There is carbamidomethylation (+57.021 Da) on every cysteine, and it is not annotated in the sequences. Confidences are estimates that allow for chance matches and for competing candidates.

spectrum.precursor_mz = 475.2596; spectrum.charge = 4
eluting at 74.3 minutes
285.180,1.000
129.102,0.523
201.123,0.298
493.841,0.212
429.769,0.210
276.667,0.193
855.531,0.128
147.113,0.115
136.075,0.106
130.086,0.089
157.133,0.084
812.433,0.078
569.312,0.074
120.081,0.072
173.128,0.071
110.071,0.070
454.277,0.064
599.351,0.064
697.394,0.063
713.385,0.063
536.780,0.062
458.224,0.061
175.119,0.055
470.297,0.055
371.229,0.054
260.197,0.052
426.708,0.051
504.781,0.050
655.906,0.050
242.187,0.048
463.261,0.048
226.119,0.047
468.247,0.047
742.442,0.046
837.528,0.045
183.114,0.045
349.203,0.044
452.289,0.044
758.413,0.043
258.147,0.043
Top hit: DIKLENLM(+15.99)LDKDGHIK
Estimated confidence: 50%
Lower-ranked matches: DLKLENLM(+15.99)LDKDGHIK (prob. 50%)
I/L variants: identical fragment masses.
Ions assigned (first sequence):
mz,ion
147.113,y1
260.197,y2
454.277,y4
569.312,y5
697.394,y6
349.203,y6++
812.433,y7
463.261,y8++
536.780,y9++
470.297,b4
599.351,b5
713.385,b6
129.102,y1-H2O
130.086,y1-NH3
242.187,y2-H2O
504.781,y9-CH4SO++
452.289,b4-H2O
201.123,a2
371.229,int(KLE)
110.071,H immonium

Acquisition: Biological source: Homo sapiens. Sample details: strain: HEK293T; material: cells; genotype: HA-AKT1 overexpression; time: 48 h post transfection; extract: HA immunoprecipitation, AKT1 gel band. Digest: trypsin. Peptides were fragmented with HCD and the spectra were recorded on Orbitrap Fusion Lumos.